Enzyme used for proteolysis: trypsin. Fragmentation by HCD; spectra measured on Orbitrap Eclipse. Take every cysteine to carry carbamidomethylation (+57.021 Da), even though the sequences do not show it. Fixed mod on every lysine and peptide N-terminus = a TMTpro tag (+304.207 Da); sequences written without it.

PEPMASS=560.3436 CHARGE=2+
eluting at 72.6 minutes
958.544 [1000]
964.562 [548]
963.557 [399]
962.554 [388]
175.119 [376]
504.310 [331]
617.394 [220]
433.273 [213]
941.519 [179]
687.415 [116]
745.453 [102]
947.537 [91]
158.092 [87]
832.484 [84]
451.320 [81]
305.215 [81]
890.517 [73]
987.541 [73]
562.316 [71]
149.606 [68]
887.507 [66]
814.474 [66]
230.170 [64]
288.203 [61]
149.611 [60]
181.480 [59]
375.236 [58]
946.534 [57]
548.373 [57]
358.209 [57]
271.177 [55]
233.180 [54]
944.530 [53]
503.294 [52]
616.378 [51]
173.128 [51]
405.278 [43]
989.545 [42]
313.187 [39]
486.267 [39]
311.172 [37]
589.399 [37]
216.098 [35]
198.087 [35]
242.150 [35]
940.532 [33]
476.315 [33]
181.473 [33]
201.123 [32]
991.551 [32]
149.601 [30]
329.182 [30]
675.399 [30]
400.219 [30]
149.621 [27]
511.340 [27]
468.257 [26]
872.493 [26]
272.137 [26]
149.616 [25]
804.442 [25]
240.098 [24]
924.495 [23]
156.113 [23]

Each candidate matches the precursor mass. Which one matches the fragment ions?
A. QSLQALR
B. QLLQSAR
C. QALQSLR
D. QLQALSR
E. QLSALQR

Candidate C. Matches among the b and y ions: 5 for A, 3 for B, 11 for C, 5 for D and 3 for E.

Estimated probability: 0.99
Assignments:
* 158.092 = y1-17
* 175.119 = y1
* 271.177 = y2-17
* 288.203 = y2
* 305.215 = tag ion
* 311.172 = internal-LQS-18
* 313.187 = internal-ALQ
* 329.182 = internal-LQS
* 358.209 = y3-17
* 375.236 = y3
* 400.219 = internal-ALQS
* 405.278 = a1
* 433.273 = b1
* 476.315 = a2
* 486.267 = y4-17
* 503.294 = y4
* 504.310 = b2
* 589.399 = a3
* 616.378 = y5
* 617.394 = b3
* 687.415 = y6
* 745.453 = b4
* 814.474 = b5-18
* 832.484 = b5